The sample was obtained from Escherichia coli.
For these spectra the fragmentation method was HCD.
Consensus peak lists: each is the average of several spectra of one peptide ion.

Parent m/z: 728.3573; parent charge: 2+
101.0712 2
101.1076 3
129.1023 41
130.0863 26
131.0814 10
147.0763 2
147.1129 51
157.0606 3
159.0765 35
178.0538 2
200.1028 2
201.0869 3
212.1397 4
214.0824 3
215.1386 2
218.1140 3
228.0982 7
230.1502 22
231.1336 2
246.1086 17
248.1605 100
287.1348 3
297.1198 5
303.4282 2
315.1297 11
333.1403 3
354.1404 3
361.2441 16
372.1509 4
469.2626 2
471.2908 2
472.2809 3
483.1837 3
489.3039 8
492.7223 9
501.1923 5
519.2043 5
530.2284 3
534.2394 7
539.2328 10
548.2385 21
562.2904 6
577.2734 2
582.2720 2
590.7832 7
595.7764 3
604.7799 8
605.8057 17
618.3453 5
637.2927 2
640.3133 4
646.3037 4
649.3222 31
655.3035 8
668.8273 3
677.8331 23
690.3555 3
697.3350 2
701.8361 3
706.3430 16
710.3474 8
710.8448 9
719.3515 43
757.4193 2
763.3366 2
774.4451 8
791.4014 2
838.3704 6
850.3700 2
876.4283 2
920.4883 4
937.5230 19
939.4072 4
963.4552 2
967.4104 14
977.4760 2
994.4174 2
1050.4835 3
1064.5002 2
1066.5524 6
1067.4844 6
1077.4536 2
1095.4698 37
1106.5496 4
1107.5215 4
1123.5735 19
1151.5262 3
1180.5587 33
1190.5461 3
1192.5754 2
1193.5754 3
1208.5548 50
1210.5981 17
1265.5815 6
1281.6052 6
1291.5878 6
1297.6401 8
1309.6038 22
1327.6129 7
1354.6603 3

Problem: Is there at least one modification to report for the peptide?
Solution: No, there is none to report.

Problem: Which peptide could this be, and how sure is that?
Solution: TGSSGEYREQITK, firm

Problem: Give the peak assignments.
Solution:
248.1605,y_2
147.1129,y_1
1208.5548,b_11
719.3515,prec-H2O^2
129.1023,y_1-H2O
1095.4698,b_10
159.0765,b_2
1180.5587,a_11
649.3222,y_11^2
130.0863,y_1-NH3
677.8331,y_12^2
1309.6038,b_12
230.1502,y_2-H2O
548.2385,b_10^2
1123.5735,y_9
1210.5981,y_10
605.8057,y_10^2
246.1086,b_3
361.2441,y_3
967.4104,b_9
315.1297,b_4-H2O
539.2328,b_10-H2O^2
131.0814,a_2
604.7799,b_11^2
489.3039,y_4
1297.6401,y_11
655.3035,b_12^2
774.4451,y_6
228.0982,b_3-H2O
1066.5524,y_8
1281.6052,a_12
1067.4844,a_10
1291.5878,b_12-H2O
838.3704,b_8
562.2904,y_9^2
501.1923,b_6-H2O
519.2043,b_6
618.3453,y_5
640.3133,y_11-H2O^2
1106.5496,y_9-NH3
646.3037,b_12-H2O^2
920.4883,y_7-NH3
372.1509,b_5-H2O
939.4072,a_9
218.1140,a_3
472.2809,y_4-NH3
101.1076,immonium K
333.1403,b_4
595.7764,b_11-H2O^2
1193.5754,y_10-NH3
668.8273,y_12-H2O^2
1354.6603,y_12
1190.5461,b_11-H2O
1077.4536,b_10-H2O
471.2908,y_4-H2O
215.1386,int IT
469.2626,y_7^2
231.1336,y_2-NH3
577.2734,int YREQ
101.0712,immonium Q
757.4193,y_6-NH3

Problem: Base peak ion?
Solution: m/z 248.1605 represents y_2, namely the last 2 residues (TK), charge 1+.

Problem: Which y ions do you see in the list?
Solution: y1, y2, y3, y4, y5, y6, y7, y8, y9, y10, y11 and y12.

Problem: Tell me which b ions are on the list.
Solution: b2, b3, b4, b6, b8, b9, b10, b11 and b12.

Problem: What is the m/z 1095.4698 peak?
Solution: At m/z 1095.4698: b_10, corresponding to the first 10 residues (TGSSGEYREQ), charge 1+.